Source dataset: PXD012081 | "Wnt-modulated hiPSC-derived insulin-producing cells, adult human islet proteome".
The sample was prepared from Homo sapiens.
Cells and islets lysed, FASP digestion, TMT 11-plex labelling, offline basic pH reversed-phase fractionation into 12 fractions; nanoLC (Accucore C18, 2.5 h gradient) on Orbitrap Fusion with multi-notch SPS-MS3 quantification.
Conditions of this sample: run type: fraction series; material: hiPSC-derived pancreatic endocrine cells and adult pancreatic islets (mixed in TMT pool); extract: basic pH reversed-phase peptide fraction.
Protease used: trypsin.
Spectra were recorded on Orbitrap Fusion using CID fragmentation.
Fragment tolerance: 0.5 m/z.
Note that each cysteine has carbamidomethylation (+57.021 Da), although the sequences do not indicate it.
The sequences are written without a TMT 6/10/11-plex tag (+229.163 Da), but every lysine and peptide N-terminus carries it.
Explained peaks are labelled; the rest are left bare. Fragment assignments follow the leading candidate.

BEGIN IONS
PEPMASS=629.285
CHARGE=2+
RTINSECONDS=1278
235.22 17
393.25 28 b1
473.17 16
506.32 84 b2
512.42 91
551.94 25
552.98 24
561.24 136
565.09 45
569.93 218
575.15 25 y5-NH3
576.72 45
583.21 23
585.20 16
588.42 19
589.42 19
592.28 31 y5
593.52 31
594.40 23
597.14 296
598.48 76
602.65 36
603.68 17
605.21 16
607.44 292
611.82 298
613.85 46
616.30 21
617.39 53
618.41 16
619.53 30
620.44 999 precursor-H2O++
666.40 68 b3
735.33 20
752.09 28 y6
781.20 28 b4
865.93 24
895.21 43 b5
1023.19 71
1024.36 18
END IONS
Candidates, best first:
  YICDNQDT, 0.99
Mods: only the fixed ones
Formula: C49[13C]4H81N12[15N]O20S
Calculated mass: 1256.5546 Da
Share of listed intensity explained: 39%
Cleavages seen: 5 of 7
Organism: Bos taurus
Measured neutral mass: 1256.555 Da
Stretches of unproven order: Q6-T8